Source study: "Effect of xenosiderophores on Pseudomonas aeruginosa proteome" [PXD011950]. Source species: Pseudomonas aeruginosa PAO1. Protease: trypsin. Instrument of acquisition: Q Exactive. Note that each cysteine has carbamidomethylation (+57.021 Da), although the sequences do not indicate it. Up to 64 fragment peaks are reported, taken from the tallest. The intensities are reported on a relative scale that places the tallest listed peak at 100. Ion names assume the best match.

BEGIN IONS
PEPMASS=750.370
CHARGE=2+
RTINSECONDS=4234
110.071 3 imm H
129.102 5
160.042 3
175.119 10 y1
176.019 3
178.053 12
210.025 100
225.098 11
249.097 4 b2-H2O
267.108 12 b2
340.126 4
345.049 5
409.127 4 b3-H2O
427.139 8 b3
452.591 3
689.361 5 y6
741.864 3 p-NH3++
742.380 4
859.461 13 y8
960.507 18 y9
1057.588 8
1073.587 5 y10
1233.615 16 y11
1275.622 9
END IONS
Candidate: EHCITGITANVER (prob. 99%)
Explained intensity: 38% | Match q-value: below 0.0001 | Organism: Pseudomonas aeruginosa